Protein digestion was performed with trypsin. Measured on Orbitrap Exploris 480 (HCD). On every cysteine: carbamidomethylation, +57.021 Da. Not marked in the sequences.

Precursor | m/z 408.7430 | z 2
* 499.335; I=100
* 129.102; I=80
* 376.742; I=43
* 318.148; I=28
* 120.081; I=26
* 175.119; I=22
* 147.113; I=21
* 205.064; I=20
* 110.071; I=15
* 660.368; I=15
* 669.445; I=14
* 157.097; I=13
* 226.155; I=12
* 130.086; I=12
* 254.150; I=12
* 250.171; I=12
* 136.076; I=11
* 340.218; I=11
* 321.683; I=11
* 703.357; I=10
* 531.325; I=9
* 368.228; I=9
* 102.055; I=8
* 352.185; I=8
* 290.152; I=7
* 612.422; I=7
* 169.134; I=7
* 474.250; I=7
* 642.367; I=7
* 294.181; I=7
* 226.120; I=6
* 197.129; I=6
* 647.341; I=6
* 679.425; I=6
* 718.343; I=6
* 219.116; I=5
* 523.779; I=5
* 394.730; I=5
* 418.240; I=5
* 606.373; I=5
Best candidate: M[Oxidation]GLPVKR, probability 0.95
Molecular formula: C35H65N11O9S | Monoisotopic mass: 815.4687 Da | Error: +3.3 ppm | Bond coverage: 4 of 6 | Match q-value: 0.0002 | Neutral mass: 815.471 Da | Order not shown by the fragments: P4-K6
Fragment ions: 175.119 y(1); 499.335 y(4); 250.171 y(4)^2; 612.422 y(5); 669.445 y(6); 205.064 b(2); 318.148 b(3); 642.367 b(6); 321.683 b(6)^2; 254.150 b(3)-CH4SO; 290.152 a(3); 376.742 precursor-CH4SO^2